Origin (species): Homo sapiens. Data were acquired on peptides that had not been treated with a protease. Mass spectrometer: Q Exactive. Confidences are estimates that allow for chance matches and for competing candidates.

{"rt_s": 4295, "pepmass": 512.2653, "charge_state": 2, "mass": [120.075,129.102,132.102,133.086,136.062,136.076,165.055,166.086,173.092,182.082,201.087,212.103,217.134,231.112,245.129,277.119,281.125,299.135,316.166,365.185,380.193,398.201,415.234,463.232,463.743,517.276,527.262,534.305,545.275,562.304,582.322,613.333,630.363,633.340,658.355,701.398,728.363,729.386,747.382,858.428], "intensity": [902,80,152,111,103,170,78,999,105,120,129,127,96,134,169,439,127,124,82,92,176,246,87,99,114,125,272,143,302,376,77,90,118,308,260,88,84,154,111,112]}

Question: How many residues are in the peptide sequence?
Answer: Length: 9 residues.

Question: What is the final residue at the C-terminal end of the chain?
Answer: Phenylalanine, i.e. F.

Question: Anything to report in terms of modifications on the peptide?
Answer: No modification to report.

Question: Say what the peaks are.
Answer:
166.086 y1
245.129 b2
545.275 b5
658.355 b6
729.386 b7
858.428 b8
277.119 y2-H2O
527.262 b5-H2O
217.134 a2
517.276 a5
630.363 a6
701.398 a7
281.125 internal PNS-H2O
299.135 internal PNS
398.201 internal PNSV
582.322 internal PNSVIA

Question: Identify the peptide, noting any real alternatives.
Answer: FPNSVIAEF [secure]

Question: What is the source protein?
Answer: Soluble lamin-associated protein of 75 kDa (FAM169A, Q9Y6X4), residues 543 to 551.

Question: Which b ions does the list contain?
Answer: b2, b5, b6, b7 and b8.

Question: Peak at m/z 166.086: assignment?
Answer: The ion y1 accounts for m/z 166.086: the last residue (F), charge 1+.

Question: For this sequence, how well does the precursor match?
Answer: The m/z should be 512.2609 in theory, so the error is +8.5 ppm.